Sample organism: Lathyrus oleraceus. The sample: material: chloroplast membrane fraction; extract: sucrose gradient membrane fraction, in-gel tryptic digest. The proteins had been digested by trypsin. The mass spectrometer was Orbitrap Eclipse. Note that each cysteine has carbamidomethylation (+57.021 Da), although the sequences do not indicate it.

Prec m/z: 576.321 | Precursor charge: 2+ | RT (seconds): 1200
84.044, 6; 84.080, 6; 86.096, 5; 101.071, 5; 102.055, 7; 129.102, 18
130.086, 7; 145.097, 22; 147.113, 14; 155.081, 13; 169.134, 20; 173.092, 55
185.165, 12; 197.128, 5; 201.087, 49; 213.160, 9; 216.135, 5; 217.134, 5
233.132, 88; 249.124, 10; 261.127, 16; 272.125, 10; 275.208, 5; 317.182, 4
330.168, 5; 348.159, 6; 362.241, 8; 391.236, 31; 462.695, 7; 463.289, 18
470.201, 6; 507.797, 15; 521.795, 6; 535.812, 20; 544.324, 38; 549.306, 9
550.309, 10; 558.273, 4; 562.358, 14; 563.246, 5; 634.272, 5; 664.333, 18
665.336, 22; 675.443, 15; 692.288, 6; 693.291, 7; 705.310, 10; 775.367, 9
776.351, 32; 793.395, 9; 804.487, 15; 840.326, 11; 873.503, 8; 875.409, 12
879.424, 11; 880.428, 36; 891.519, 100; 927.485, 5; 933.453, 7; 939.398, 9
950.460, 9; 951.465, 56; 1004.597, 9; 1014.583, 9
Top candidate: M[+15.9949]ISELVTSKK - very strong, 99%
PTMs: oxidation on M1
Molecular formula: C49H90N12O17S
Intensity explained: 40%
Bonds covered: 9 of 9
Protein match: CobW C-terminal domain-containing protein (KIW84_066388, A0A9D5A8J3)
Location: 165-174
Taxon: Pisum sativum
Observed mass: 1150.627 Da
Order taken from the database: none
Labelled peaks: y1 = 147.113; y2 = 275.208; y3 = 362.241; y4 = 463.289; y5 = 562.358; y6 = 675.443; y7 = 804.487; y8 = 891.519; y9 = 1004.597; b2 = 261.127; b3 = 348.159; y1-H2O = 129.102; y1-NH3 = 130.086; y8-H2O = 873.503; b2-CH4SO = 197.128; a2 = 233.132; p-CH4SO 2+ = 544.324; internal-TSK = 317.182; internal-ISE = 330.168; imm. E-H2O = 84.044; imm. K-NH3 = 84.080; imm. L/I = 86.096; imm. E = 102.055